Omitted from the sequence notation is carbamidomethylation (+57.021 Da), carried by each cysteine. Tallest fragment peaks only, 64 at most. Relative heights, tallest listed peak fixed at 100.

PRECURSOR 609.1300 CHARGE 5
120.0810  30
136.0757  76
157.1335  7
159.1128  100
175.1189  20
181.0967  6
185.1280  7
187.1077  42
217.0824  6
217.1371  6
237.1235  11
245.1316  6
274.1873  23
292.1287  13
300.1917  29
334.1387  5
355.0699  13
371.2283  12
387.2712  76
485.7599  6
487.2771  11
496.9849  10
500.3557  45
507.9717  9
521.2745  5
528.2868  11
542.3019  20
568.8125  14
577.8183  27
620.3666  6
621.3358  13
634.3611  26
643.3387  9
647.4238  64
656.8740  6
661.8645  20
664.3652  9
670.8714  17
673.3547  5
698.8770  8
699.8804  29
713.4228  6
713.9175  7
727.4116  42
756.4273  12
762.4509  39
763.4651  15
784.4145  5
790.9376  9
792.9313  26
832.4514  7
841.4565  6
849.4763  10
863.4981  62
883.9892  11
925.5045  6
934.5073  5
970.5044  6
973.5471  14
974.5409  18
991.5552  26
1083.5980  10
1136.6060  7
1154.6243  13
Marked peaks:
y1 +R	175.1189
y2 +V	274.1873
y3 +L	387.2712
y4 +I	500.3557
y5 +F	647.4238
y6 +D	762.4509
y7 +T	863.4981
y8 +Q	991.5552
y9 +Y	1154.6243
y9 2+	577.8183
b2 +SV	187.1077
b3 +I	300.1917
b4 +A	371.2283
y8-H2O	973.5471
y8-H2O 2+	487.2771
y9-H2O	1136.6060
y9-H2O 2+	568.8125
a2	159.1128
internal IA-CO	157.1335
internal IA	185.1280
internal TD	217.0824
internal ML-CO	217.1371
internal ML	245.1316
internal YQ	292.1287
imm F	120.0810
imm Y	136.0757
Putative IDs: {"SVIAPLADQNISVFMLSTYQTDFILVR": "good"}
Modified residues: none | Monoisotopic mass: 3040.5943 Da | Precursor mass error: +6.3 ppm | Intensity explained: 64% | Species: Homo sapiens | Neutral mass: 3040.614 Da

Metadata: organism=Homo sapiens. Digestion was done with trypsin. Fragment ions were generated by HCD.